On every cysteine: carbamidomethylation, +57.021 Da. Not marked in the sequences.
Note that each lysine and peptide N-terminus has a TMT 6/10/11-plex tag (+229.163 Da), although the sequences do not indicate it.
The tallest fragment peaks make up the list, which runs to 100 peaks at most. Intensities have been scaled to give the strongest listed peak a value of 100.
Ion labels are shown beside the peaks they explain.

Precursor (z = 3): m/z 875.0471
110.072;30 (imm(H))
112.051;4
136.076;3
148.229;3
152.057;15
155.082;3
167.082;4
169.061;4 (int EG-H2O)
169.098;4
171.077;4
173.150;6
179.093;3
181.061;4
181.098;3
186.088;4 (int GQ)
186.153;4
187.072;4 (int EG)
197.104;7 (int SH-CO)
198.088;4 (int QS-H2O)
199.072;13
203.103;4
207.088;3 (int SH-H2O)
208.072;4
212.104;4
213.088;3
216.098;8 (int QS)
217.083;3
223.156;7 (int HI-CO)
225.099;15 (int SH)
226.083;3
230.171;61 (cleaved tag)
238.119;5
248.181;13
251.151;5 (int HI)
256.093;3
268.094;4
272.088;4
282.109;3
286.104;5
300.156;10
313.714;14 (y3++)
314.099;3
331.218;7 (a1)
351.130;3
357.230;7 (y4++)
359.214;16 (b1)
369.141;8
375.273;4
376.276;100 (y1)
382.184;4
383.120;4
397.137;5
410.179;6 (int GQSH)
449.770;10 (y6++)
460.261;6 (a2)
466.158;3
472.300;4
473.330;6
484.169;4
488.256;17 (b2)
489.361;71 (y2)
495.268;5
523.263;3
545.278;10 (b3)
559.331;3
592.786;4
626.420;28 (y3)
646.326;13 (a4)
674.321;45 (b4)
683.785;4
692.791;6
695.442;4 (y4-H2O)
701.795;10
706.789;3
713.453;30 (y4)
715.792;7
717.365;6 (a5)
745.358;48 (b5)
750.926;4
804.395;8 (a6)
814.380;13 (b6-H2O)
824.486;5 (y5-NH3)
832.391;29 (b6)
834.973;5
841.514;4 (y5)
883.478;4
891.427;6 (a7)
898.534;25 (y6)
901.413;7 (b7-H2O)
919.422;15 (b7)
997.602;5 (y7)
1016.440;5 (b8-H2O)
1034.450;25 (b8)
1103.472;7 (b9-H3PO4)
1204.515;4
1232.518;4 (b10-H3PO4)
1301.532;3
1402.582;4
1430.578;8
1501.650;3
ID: EEGEASSDS(ph)ES(ph)EVGQSHIK (secure, 98%)
Modified residues: phosphorylation on S9 and phosphorylation on S11
Chemical formula: C95[13C]8H167N25[15N]2O48P2
Monoisotopic mass: 2622.1141 Da
Precursor mass error: +2.0 ppm
Cleavages seen: 15 of 18
Source protein: NK-tumor recognition protein (Nktr, P30415)
Position in protein: 903-921
Measured neutral mass: 2622.119 Da
Residues whose order the peaks leave open: S9-E12

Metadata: Derived from Mus musculus.